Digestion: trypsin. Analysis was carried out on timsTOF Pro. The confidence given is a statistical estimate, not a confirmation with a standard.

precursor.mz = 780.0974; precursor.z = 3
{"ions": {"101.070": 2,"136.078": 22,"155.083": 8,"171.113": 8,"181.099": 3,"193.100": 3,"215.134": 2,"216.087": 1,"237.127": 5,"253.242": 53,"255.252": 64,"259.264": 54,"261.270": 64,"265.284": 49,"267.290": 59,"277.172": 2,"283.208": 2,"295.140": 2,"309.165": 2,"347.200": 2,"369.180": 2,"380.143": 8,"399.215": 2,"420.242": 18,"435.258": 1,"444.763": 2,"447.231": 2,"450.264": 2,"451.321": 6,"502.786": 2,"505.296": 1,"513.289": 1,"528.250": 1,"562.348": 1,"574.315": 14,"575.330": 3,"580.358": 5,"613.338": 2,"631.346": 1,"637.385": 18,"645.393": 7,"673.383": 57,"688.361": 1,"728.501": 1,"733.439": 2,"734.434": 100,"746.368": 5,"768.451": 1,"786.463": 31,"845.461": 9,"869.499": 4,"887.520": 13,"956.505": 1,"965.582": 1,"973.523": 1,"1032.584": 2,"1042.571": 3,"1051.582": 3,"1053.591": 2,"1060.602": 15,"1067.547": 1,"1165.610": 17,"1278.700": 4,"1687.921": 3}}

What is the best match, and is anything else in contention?
* (+304.21)-DPGVITYDLPTQPGEK(+304.21) (99%)

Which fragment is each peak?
{"734.43": "y4", "673.38": "b4", "786.46": "b5", "136.08": "imm Y", "637.39": "y3", "420.24": "b1", "1165.61": "b8", "1060.60": "y7", "574.32": "b3", "887.52": "b6", "845.46": "y5-17", "155.08": "internal PG", "380.14": "internal TYD", "645.39": "a4", "451.32": "y1", "580.36": "y2", "869.50": "b6-18", "1278.70": "b9", "1042.57": "y7-18", "101.07": "imm Q", "1032.58": "b7-18", "768.45": "b5-18", "562.35": "y2-18", "631.35": "internal PGVITY"}

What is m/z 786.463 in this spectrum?
The m/z 786.463 peak is b5, meaning the first 5 residues (DPGVI), charge 1+.